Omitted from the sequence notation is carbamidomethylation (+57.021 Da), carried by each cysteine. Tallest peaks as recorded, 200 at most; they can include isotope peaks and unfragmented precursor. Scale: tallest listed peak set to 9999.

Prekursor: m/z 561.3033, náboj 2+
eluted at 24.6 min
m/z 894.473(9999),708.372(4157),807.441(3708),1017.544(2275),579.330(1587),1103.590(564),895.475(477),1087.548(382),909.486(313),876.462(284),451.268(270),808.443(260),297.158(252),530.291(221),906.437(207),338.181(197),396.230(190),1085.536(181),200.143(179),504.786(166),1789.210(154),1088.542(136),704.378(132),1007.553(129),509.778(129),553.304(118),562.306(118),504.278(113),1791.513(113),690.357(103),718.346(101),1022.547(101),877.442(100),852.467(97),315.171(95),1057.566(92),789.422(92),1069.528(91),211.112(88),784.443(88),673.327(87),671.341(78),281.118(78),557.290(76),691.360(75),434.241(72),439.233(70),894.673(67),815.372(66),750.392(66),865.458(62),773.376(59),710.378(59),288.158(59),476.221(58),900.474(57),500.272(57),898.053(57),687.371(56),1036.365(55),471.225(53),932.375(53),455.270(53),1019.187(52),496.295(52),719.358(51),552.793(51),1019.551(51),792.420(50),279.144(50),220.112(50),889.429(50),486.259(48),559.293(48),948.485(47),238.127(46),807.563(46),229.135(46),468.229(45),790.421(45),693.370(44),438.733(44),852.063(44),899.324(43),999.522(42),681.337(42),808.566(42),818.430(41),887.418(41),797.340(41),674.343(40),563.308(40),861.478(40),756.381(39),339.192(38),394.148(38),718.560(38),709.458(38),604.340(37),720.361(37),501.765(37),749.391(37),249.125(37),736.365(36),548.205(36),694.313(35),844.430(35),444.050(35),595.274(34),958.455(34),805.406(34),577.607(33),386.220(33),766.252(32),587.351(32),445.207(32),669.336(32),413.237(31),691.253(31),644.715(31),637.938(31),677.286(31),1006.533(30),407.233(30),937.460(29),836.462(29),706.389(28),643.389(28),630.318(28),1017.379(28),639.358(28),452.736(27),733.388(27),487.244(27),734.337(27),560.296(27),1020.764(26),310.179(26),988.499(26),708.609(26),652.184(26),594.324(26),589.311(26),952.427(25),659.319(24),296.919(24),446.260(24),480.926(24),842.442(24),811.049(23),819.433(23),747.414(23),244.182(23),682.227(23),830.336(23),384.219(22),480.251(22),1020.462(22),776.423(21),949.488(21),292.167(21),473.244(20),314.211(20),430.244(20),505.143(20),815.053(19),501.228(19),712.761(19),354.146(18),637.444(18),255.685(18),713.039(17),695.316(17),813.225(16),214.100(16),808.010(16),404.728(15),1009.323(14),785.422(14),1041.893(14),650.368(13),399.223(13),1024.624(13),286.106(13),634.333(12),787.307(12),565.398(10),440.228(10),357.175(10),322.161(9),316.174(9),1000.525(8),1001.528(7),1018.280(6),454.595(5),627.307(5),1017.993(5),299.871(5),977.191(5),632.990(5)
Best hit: NLSVEQLYR (99%)
Theoretical neutral mass: 1120.5877 Da
Precursor error: +3.9 ppm
From protein: NADH dehydrogenase (AM587_10008557, W2GI46)
Location: 203-211
Order taken from the database: Y8-R9
Interpreted peaks: y7 894.473, y5 708.372, y6 807.441, y4 579.330, y7 iso1 895.475, y7-18 876.462, y3 451.268, y6 iso1 808.443, b3-18 297.158, y2 338.181, b4-18 396.230, a2 200.143, y8 1007.553, y8(2+) 504.278, y5-18 690.357, y7-17 877.442, b3 315.171, y6-18 789.422, b2-17 211.112, b6 671.341, y5-18 iso1 691.360, y3-17 434.241, y7-17(2+) 439.233, precursor-17(2+) 552.793, y6-18 iso1 790.421, y7-18(2+) 438.733, b3 iso1 316.174

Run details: Origin (species): Phytophthora nicotianae. Experimental condition: material: zoospore flagella membrane fraction; time: zoospore stage; medium: V8 liquid medium, then 2% water agar for 7 days, zoospores released in water; extract: membrane-enriched (Mem-PER), SDS-PAGE gel band in-gel tryptic digest. Digestion of the proteins employed trypsin. Measurements were performed with timsTOF Pro as the instrument.